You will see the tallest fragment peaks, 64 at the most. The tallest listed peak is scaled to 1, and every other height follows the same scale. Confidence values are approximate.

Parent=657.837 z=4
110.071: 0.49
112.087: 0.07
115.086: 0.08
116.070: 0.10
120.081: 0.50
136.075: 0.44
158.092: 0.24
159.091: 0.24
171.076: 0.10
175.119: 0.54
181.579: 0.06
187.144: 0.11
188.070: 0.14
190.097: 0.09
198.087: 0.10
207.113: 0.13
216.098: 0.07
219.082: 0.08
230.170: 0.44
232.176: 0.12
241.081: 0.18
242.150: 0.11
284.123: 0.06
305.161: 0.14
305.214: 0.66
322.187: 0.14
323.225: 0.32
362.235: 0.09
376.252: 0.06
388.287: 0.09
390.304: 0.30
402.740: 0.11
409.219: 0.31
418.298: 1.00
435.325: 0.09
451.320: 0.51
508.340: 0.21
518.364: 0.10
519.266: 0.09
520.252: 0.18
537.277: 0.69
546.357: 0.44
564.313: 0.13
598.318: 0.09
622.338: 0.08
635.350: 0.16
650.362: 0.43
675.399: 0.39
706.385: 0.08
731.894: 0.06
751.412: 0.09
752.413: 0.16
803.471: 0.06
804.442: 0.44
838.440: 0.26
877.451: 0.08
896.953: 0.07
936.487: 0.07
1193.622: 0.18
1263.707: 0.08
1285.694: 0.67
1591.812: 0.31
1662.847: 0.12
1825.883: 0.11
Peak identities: {"y1 +R": 175.119, "y2 +F": 322.187, "y3 +S": 409.219, "y4 +Q": 537.277, "y5 +L": 650.362, "y6 +T": 751.412, "y7 +S": 838.440, "b1 +(+304.21)-L": 418.298, "b2 +Q": 546.357, "b3 +E": 675.399, "b4 +E": 804.442, "y1-NH3": 158.092, "y2-NH3": 305.161, "y4-H2O": 519.266, "y4-NH3": 520.252, "a1": 390.304, "a2": 518.364, "internal-QS-H2O": 198.087, "internal-QS": 216.098, "internal-LQ": 242.150, "imm R-NH3": 112.087, "imm F": 120.081, "cleaved tag": 305.214}
What it could be: {"(+304.21)-LQEEMLQREEAESTLQSFR": "almost certain, 99%"}
Modifications: a TMTpro tag on the N-terminus
Intensity explained: 52%
Source protein: Vimentin (Vim, P20152)
Location: 189-207
Measured neutral mass: 2627.319 Da

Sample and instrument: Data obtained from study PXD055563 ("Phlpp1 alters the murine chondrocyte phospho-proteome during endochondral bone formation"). The sample comes from Mus musculus. Protease used: trypsin. These spectra were measured on Orbitrap Fusion Lumos.